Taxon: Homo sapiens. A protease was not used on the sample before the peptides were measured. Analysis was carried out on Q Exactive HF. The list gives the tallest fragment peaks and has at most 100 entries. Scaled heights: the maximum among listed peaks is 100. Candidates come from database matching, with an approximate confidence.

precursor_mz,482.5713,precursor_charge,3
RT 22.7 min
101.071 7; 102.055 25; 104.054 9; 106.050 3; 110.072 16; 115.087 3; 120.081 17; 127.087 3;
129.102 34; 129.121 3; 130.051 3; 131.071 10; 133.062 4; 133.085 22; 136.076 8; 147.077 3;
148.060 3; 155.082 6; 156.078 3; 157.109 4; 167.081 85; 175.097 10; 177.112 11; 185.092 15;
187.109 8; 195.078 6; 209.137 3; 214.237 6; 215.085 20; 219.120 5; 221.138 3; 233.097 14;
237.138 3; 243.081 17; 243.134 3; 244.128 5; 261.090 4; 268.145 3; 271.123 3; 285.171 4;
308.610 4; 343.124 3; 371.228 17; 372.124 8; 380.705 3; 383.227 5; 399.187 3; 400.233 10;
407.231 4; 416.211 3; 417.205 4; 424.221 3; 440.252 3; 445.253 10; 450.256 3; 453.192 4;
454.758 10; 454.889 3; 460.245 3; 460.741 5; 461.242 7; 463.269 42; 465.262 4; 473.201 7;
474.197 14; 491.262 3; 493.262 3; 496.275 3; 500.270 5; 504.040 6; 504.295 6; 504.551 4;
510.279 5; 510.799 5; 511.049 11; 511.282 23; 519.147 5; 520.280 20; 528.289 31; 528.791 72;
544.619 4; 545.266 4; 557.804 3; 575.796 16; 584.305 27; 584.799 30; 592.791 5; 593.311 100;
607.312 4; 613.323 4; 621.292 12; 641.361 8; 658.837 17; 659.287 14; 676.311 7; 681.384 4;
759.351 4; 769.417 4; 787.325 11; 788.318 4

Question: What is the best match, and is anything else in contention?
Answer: EMEMRQLQRGPA
Estimated confidence: 99%

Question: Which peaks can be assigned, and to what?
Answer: {"y(2)": 187.109, "y(3)": 244.128, "y(4)": 400.233, "y(5)": 528.289, "y(6)": 641.361, "y(7)": 769.417, "y(8)²⁺": 463.269, "y(9)²⁺": 528.791, "y(10)²⁺": 593.311, "y(11)²⁺": 658.837, "b(2)": 261.090, "y(8)-NH3²⁺": 454.758, "y(9)-NH3²⁺": 520.280, "y(10)-H2O²⁺": 584.305, "y(10)-NH3²⁺": 584.799, "b(2)-H2O": 243.081, "b(3)-H2O": 372.124, "b(6)-H2O": 787.325, "b(6)-NH3": 788.318, "b(9)-H2O²⁺": 592.791, "b(10)-H2O²⁺": 621.292, "a(1)": 102.055, "a(2)": 233.097, "internal GP-CO": 127.087, "internal GP": 155.082, "imm. Q": 101.071, "imm. M": 104.054}

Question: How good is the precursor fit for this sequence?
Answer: Error in ppm: +0.4 (calculated m/z 482.5711).